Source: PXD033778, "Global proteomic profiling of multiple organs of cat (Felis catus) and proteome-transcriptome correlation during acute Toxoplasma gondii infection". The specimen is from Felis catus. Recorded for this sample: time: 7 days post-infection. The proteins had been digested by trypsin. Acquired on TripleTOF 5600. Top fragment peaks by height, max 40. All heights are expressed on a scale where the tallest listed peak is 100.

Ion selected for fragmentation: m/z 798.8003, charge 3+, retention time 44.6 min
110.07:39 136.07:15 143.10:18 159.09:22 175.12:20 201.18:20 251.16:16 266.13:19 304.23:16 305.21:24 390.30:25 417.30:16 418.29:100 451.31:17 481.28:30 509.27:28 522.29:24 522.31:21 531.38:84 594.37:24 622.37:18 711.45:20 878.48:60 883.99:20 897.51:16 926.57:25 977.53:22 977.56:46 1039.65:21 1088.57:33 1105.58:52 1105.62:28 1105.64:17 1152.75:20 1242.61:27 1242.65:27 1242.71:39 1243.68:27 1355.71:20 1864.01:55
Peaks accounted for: 175.12 y1 +R; 522.31 y4 +YLA; 878.48 y7 +NLE; 977.53 y8 +V; 1105.62 y9 +Q; 1242.65 y10 +H; 883.99 y16 2+; 1864.01 y17 +P; 418.29 b1 +(itraq8)-I; 531.38 b2 +I; 926.57 b7; 1039.65 b8 +I; 1152.75 b9 +I; 1088.57 y9-NH3; 390.30 a1; 266.13 internal-HQ; 509.27 internal-PPGSGI; 110.07 imm(H); 136.07 imm(Y); 305.21 whole tag
Suggested sequence: (itraq8)-IIPPGSGIIHQVNLEYLAR (high)
Modifications: an iTRAQ 8-plex tag on the N-terminus
Elemental formula: C103[13C]7H180N29[15N]O29
Theoretical neutral mass: 2393.3738 Da
Intensity explained: 59%
Bonds covered: 11 of 18
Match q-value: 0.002
From protein: Iron-responsive element-binding protein 1 (ACO1, A0ABI7X6T6)
Location: 169-187
Taxon: Felis catus
Observed mass: 2393.379 Da
Order not fixed by the main ion series: P4-G7, N13-E15, Y16-A18